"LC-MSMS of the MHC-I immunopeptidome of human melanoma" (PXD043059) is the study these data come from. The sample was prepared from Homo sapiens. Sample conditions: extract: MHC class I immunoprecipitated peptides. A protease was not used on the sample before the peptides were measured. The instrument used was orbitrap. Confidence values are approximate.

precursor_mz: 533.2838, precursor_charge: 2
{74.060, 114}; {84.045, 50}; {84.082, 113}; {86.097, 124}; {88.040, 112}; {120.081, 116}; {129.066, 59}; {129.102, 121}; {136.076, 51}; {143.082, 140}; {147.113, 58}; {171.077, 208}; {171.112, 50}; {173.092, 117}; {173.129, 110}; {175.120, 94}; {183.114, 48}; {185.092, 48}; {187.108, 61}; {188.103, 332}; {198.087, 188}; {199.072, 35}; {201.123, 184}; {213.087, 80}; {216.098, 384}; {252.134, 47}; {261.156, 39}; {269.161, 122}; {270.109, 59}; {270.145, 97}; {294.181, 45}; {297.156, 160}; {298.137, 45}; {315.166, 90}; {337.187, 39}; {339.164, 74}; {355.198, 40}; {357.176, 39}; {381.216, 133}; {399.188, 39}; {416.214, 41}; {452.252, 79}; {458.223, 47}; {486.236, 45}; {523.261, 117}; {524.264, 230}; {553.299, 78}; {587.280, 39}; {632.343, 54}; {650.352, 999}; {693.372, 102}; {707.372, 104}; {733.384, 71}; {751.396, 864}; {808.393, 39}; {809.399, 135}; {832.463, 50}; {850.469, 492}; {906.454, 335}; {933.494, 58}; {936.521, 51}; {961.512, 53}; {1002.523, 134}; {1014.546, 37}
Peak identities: 147.11 y1 +K | 294.18 y2 +F | 381.22 y3 +S | 452.25 y4 +A | 553.30 y5 +T | 650.35 y6 +P | 751.40 y7 +T | 850.47 y8 +V | 216.10 b2 +NT | 315.17 b3 +V | 416.21 b4 +T | 129.10 y1-H2O | 632.34 y6-H2O | 733.38 y7-H2O | 832.46 y8-H2O | 198.09 b2-H2O | 199.07 b2-NH3 | 297.16 b3-H2O | 298.14 b3-NH3 | 399.19 b4-NH3 | 188.10 a2 | 173.09 TA internal | 173.13 TV-CO internal | 183.11 TV-H2O internal | 201.12 TV internal | 252.13 PTA-H2O internal | 270.15 PTA internal | 357.18 PTAS internal | 74.06 imm. T | 84.08 imm. K-NH3 | 120.08 imm. F
Ranking:
  NTVTPTASFK | almost certain
Modified residues: none | Chemical formula: C47H76N12O16 | Calculated mass: 1064.5502 Da | Share of listed intensity explained: 64% | Backbone bonds with an ion: 8 of 9 | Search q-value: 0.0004 | Source protein: GPI-anchor transamidase component PIGT (PIGT, Q969N2) | Position in protein: 149-158 | Species: Homo sapiens | Observed mass: 1064.553 Da